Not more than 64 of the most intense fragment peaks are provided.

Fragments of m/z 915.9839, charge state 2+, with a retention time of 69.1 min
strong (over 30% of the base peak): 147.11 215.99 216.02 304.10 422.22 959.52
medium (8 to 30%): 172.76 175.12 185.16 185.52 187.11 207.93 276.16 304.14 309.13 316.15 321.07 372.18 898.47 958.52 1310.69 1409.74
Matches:
1. NGHLVIEGISETSFLSK	90%
Formula: C81H131N21O27 | Error: +0.5 ppm | Explained intensity: 23% | Cleavages seen: 4 of 16 | Neutral mass: 1829.953 Da
Assignments: 147.11 y1 | 1310.69 y12 | 1409.74 y13 | 309.13 b3 | 422.22 b4

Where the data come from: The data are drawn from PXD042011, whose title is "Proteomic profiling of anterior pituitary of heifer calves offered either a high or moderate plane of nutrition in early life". Origin (species): Bos taurus. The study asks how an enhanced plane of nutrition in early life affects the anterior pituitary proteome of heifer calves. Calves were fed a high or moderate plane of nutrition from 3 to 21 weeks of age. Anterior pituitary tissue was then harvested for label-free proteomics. Experimental condition: material: anterior pituitary; time: 21 weeks of age. The protease used was trypsin. Instrument and fragmentation method: Q Exactive HF, HCD.